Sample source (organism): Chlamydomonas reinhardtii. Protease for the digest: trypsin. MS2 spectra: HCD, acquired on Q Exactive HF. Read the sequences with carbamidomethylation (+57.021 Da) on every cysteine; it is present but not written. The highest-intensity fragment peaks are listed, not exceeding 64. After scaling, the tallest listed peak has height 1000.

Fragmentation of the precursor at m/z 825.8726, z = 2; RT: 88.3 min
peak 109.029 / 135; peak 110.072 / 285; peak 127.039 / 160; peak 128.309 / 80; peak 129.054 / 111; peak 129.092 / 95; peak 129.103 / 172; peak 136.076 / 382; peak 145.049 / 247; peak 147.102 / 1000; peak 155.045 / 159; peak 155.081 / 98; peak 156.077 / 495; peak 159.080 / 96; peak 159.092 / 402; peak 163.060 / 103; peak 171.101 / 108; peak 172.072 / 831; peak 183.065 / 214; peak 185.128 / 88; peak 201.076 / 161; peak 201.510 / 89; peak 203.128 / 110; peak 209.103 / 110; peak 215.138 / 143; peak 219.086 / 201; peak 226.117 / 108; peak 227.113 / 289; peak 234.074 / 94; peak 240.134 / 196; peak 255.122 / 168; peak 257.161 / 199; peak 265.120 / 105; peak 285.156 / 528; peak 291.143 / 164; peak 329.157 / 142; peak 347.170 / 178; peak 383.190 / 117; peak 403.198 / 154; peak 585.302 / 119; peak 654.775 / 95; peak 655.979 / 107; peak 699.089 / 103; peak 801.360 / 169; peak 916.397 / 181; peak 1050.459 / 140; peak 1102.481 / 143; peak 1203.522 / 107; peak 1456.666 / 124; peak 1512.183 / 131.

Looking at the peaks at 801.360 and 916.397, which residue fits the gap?
Here the gap is 115.037, a match for aspartate (D) with its residue mass of 115.027.

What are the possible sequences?
  GNLYTWDTDTGTVAH (prob. 0.99)

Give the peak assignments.
b2: 172.072
b3: 285.156
y1: 156.077
imm(W): 159.092
imm(Y): 136.076
y2: 227.113
imm(H): 110.072
a3: 257.161
y9: 916.397
y8: 801.360
b2-NH3: 155.045
y10: 1102.481
y6: 585.302
y2-H2O: 209.103
y11: 1203.522
int(YT): 265.120

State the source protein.
Ion transport domain-containing protein (CHLRE_10g434600v5, A0A2K3DA34), residues 158 to 172.

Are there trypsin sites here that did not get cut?
No, none.

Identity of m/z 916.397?
m/z 916.397 corresponds to y9, i.e. the last 9 residues (DTDTGTVAH), charge 1+.